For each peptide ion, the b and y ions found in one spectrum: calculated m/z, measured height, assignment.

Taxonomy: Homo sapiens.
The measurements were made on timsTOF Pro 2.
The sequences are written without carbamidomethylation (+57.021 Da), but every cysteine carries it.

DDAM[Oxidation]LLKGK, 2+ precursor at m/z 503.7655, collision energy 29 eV
302.098 <58> "b(3)"
332.229 <100> "y(3)"
445.313 <50> "y(4)"
449.134 <45> "b(4)"
558.397 <50> "y(5)"
562.218 <22> "b(5)"
675.302 <59> "b(6)"
705.433 <60> "y(6)"
776.470 <36> "y(7)"
860.418 <21> "b(8)"

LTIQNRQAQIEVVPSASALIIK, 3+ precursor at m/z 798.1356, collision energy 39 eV
427.746 <4> "b(7)^2+"
450.282 <28> "y(9)^2+"
456.282 <14> "b(4)"
463.264 <18> "b(8)^2+"
486.365 <7> "y(4)"
499.816 <21> "y(10)^2+"
527.294 <71> "b(9)^2+"
557.402 <6> "y(5)"
583.836 <37> "b(10)^2+"
644.434 <9> "y(6)"
648.357 <100> "b(11)^2+"
697.891 <29> "b(12)^2+"
715.471 <14> "y(7)"
726.426 <12> "b(6)"
734.443 <14> "y(14)^2+"
747.425 <17> "b(13)^2+"
802.503 <20> "y(8)"
839.468 <9> "b(15)^2+"
854.484 <13> "b(7)"
899.556 <31> "y(9)"
925.521 <20> "b(8)"
969.063 <10> "y(18)^2+"
998.624 <27> "y(10)"
1033.092 <10> "y(19)^2+"
1053.580 <24> "b(9)"
1089.634 <6> "y(20)^2+"
1097.693 <8> "y(11)"
1140.158 <17> "y(21)^2+"
1166.664 <8> "b(10)"
1226.735 <6> "y(12)"
1295.707 <6> "b(11)"
1339.820 <8> "y(13)"
1394.775 <10> "b(12)"
1467.878 <6> "y(14)"
1493.844 <13> "b(13)"

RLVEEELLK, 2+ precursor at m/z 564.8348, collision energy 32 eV
260.197 <34> "y(2)"
369.261 <23> "b(3)"
373.281 <36> "y(3)"
498.303 <21> "b(4)"
502.324 <11> "y(4)"
627.346 <20> "b(5)"
631.366 <18> "y(5)"
756.389 <100> "b(6)"
760.409 <11> "y(6)"
869.473 <55> "b(7)"
972.561 <12> "y(8)"
982.557 <11> "b(8)"